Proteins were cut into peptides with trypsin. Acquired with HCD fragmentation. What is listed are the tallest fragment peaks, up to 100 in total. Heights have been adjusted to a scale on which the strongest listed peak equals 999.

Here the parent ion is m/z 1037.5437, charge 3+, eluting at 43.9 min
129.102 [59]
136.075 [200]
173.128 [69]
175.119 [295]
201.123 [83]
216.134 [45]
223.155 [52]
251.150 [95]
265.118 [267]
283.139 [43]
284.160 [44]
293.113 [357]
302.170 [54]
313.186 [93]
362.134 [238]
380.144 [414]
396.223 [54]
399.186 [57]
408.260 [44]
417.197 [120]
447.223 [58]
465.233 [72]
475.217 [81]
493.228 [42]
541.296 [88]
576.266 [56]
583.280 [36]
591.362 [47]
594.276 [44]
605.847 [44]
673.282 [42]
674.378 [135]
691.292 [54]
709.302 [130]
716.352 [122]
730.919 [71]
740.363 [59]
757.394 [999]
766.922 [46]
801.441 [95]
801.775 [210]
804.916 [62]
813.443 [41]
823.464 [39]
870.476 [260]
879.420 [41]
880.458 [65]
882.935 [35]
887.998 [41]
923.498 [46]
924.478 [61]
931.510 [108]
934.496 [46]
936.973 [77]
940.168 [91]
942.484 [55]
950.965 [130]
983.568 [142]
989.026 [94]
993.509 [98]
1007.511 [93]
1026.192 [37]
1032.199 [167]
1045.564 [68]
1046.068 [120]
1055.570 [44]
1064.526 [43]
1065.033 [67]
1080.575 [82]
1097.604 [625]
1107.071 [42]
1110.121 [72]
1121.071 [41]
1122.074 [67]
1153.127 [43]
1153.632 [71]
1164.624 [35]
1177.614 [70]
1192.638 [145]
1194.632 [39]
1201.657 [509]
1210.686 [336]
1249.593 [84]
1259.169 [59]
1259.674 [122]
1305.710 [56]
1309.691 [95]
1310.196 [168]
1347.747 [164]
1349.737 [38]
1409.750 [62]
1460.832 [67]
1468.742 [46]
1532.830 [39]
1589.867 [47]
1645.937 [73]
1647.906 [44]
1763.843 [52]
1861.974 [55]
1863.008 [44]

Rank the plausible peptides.
YESLTDPSKLDSGKELHINLIPNKQDR
How sure: high

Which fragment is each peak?
immonium Y at 136.075, SL-28 internal at 173.128, y1 at 175.119, SL internal at 201.123, SK internal at 216.134, LH-28 internal at 223.155, LH internal at 251.150, a2 at 265.118, SLT-18 internal at 284.160, b2 at 293.113, SLT internal at 302.170, PSK internal at 313.186, b3-18 at 362.134, b3 at 380.144, SLTD internal at 417.197, a4 at 465.233, b4-18 at 475.217, b4 at 493.228, PSKLD internal at 541.296, b5-18 at 576.266, PNKQD internal at 583.280, b5 at 594.276, y10^2 at 605.847, y11^2 at 674.378, b6-18 at 691.292, b6 at 709.302, y12^2 at 730.919, y6-17 at 740.363, y6 at 757.394, y7 at 870.476, y15^2 at 887.998, y16^2 at 931.510, y25^3 at 940.168, b17^2 at 950.965, y8 at 983.568, y17^2 at 989.026, b18^2 at 1007.511, y18^2 at 1045.564, y18^2 isotope at 1046.068, b19^2 at 1064.526, b19^2 isotope at 1065.033, y9-17 at 1080.575, y9 at 1097.604, b20^2 at 1121.071, y20^2 at 1153.127, y20^2 isotope at 1153.632, b21^2 at 1177.614, y21^2 at 1201.657, y10 at 1210.686, b11 at 1249.593, y22^2 at 1259.169, y22^2 isotope at 1259.674, y23^2 at 1309.691, y23^2 isotope at 1310.196, y11 at 1347.747, y25^2 at 1409.750, y12 at 1460.832, b26^2 at 1468.742, y13 at 1589.867